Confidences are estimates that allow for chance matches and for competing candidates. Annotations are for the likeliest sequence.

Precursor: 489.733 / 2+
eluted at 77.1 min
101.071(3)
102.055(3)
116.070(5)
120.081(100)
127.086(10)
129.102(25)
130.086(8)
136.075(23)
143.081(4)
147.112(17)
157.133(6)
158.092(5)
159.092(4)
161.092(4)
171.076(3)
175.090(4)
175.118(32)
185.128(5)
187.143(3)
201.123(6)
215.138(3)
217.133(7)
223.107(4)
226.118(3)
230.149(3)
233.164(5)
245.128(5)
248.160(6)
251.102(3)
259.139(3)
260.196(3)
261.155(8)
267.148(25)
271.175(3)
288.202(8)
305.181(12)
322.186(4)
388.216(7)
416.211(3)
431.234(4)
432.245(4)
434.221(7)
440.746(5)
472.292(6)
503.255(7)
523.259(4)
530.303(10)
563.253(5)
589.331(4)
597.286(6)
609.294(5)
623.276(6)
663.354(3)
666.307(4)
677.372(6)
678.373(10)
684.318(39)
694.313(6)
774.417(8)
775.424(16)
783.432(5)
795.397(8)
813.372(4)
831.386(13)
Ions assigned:
147.112  y1
248.160  y2
305.181  y3
434.221  y4
597.286  y5
684.318  y6
831.386  y7
129.102  y1-H2O
130.086  y1-NH3
230.149  y2-H2O
416.211  y4-H2O
666.307  y6-H2O
813.372  y7-H2O
267.148  a2
223.107  int SY-CO
251.102  int SY
102.055  imm(E)
120.081  imm(F)
136.075  imm(Y)
Putative peptide: FFSYEGTK, 99%
Modified residues: none
Calculated mass: 977.4494 Da
Share of listed intensity explained: 52%
Bond coverage: 7 of 7
Protein match: Phosphoglucosamine mutase (glmM, Q9KU84)
Location: 114-121
Neutral mass: 977.451 Da
Order not fixed by the main ion series: none

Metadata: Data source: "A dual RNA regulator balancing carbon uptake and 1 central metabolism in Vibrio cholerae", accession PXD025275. The sample comes from Vibrio cholerae O1 biovar El Tor str. N16961. Co-immunoprecipitation proteomics to identify proteins binding the small protein VcdP in Vibrio cholerae. Wild-type cells carrying an empty vector control or a SPA-tagged VcdP over-expression plasmid were pulled down with anti-FLAG antibody, in three replicates each. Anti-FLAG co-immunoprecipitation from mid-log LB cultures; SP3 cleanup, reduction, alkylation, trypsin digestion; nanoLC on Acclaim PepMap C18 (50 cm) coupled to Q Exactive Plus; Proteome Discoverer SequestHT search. Sample conditions: material: cell lysate immunoprecipitate; genotype: wild type with SPA-tagged vcdP over-expression plasmid; treatment: anti-FLAG pull-down; medium: LB; time: mid-log phase. Proteins were subjected to digestion with trypsin. Fragment spectra were generated by HCD and measured on Q Exactive Plus.